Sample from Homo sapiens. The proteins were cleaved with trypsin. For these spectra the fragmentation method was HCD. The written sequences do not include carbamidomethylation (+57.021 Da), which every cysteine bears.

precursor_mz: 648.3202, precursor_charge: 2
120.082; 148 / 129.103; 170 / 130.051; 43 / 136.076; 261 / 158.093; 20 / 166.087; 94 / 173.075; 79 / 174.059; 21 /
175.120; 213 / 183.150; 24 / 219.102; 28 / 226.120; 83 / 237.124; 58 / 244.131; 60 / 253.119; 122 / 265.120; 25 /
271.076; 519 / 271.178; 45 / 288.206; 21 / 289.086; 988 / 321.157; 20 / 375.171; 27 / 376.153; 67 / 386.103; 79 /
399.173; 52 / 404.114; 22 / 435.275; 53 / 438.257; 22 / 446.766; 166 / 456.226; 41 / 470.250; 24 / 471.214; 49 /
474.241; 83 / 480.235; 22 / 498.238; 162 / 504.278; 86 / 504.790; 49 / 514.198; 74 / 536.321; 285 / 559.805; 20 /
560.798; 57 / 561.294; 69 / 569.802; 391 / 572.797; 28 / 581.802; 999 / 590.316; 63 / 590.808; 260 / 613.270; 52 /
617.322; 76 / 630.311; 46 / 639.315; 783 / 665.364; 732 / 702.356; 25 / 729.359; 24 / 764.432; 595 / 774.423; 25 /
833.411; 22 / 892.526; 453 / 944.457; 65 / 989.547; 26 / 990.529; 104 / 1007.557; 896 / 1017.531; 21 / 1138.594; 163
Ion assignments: b2 at 289.086, y8 at 1007.557, precursor-H2O^2 at 639.315, y5 at 665.364, y6 at 764.432, b2-H2O at 271.076, y7 at 892.526, y9^2 at 569.802, y4 at 536.321, y1 at 175.120, y7^2 at 446.766, y9 at 1138.594, immonium F at 120.082, y8-NH3 at 990.529, y8^2 at 504.278, internal MDKV at 474.241, b3-H2O at 386.103, b4-H2O at 514.198, y9-NH3^2 at 561.294, internal DK at 244.131, y9-H2O^2 at 560.798, y3 at 435.275, b5-H2O at 613.270, y2-NH3 at 271.178, a1 at 130.051, internal MDK at 375.171, y8-H2O at 989.547, y7-NH3^2 at 438.257, b3 at 404.114, y2 at 288.206, y1-NH3 at 158.093
Proposed peptides:
- (ac)-DMDKVETFLR: secure, 99%
Mods: acetylation on the N-terminus | Formula: C56H90N14O19S | Monoisotopic mass: 1294.6227 Da | Bond coverage: 9 of 9 | Neutral mass: 1294.626 Da | Order not shown by the fragments: none